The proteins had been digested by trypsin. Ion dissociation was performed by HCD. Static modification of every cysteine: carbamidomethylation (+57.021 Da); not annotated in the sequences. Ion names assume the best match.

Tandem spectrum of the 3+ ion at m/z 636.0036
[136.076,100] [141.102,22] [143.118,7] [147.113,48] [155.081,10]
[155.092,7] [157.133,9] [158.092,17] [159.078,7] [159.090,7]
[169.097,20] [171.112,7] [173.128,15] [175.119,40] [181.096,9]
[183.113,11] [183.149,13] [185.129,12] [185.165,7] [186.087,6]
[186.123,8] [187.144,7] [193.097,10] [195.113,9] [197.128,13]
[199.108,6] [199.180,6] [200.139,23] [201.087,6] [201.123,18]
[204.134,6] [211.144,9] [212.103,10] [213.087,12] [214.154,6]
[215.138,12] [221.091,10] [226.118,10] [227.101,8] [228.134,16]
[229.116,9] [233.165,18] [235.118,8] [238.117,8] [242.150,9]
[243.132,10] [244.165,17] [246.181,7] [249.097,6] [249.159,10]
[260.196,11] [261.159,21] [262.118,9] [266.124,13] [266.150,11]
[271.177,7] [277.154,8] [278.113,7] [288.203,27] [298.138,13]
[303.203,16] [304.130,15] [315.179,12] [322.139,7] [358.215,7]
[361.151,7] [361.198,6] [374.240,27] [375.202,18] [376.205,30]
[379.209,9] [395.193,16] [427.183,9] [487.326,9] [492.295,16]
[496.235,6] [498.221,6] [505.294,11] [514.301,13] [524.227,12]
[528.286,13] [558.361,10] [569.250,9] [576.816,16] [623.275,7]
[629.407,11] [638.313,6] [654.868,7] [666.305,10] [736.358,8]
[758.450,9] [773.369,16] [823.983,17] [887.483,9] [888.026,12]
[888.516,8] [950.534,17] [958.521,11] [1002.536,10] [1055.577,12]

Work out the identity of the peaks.
y(1) +K (147.113), y(2) +V (246.181), y(3) +G (303.203), y(4) +A (374.240), y(5) +I (487.326), y(5)^2 (244.165), y(6) +A (558.361), y(9) +EEA (887.483), y(10) +A (958.521), y(11) +P (1055.577), y(11)^2 (528.286), y(12)^2 +P (576.816), int(AGV) (228.134), int(IAG) (242.150), int(PPA) (266.150), int(GYG) (278.113), int(PAE) (298.138), int(YGT-H2O) (304.130), int(YGT) (322.139), int(PPAE) (395.193), int(PAEE) (427.183), int(PAEEA) (498.221), imm. Y (136.076)

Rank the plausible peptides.
VGYGTYLPPAEEAAIAGVK
Assignment confidence: 0.99

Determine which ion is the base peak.
That peak, m/z 136.076, is imm. Y: the immonium ion of tyrosine.

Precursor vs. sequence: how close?
Calculation gives m/z 636.0034, hence an error of +0.3 ppm.

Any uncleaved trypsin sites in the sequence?
There are none.